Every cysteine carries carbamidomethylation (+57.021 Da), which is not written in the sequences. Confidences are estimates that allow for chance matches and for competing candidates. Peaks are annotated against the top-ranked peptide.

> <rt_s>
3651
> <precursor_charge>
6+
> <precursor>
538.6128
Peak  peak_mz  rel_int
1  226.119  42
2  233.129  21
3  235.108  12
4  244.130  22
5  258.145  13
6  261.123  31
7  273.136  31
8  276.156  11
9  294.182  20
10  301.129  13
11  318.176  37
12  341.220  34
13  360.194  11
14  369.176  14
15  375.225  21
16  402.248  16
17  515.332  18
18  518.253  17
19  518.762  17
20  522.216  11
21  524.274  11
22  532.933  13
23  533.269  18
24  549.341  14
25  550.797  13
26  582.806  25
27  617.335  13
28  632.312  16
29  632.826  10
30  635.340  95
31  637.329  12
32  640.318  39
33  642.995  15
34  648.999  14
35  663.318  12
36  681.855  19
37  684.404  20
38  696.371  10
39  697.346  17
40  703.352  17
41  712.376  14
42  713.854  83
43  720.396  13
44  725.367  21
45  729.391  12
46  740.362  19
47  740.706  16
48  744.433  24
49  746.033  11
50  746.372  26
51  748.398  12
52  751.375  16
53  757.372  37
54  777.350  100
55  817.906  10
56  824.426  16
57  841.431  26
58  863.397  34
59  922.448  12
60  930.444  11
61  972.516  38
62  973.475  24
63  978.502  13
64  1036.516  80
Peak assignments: {"226.119": "b2", "258.145": "y2-H2O", "276.156": "y2", "318.176": "y5²⁺", "360.194": "int. PYV", "375.225": "y3", "582.806": "b11²⁺", "617.335": "y5-H2O", "635.340": "y5", "640.318": "b12²⁺", "757.372": "b8-NH3"}
Best candidate: QPAVSHPGHRPDKEPNLTYEPQLPYVEK [60%]; else another sequence or form [40%]

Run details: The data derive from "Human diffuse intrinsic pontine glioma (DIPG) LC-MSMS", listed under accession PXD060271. The sample material stems from Homo sapiens. Recorded for this sample: material: cells; extract: anti-Flag immunoprecipitation. Proteins were cut into peptides with trypsin. MS/MS on Q Exactive HF, fragmentation by HCD.